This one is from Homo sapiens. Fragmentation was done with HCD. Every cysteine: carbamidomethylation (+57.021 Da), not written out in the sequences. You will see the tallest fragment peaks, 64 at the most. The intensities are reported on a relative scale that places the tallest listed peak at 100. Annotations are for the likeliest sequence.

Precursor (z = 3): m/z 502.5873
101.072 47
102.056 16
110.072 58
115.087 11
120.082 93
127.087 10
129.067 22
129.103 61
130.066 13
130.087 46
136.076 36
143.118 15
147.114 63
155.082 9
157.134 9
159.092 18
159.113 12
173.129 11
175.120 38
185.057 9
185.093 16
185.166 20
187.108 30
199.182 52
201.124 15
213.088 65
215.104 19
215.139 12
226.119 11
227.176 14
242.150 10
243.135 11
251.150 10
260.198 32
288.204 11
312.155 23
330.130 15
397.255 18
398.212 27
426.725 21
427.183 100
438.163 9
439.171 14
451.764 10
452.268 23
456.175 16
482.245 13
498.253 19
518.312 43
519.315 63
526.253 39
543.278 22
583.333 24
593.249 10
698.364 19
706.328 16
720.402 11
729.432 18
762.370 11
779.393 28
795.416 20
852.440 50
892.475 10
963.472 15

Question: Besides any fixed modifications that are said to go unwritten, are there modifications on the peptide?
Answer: Yes, it carries deamidation on N4.

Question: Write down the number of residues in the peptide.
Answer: 13 residues.

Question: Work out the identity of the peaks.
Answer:
147.114  y1 +K
260.198  y2 +L
397.255  y3 +H
583.333  y4 +W
698.364  y5 +D
795.416  y6 +P
398.212  y6++
852.440  y7 +G
426.725  y7++
213.088  b2 +PD
312.155  b3 +V
427.183  b4 +N(+0.98)
526.253  b5 +V
129.103  y1-H2O
130.087  y1-NH3
963.472  y8-NH3
482.245  y8-NH3++
185.093  a2
127.087  internal GP-CO
155.082  internal GP
187.108  internal DV-CO
215.104  internal DV
251.150  internal HL
330.130  internal DVN(+0.98)
439.171  internal DWH
101.072  immonium Q
110.072  immonium H
159.092  immonium W

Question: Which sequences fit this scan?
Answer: {"PDVN(+0.98)VQGPDWHLK": 0.99}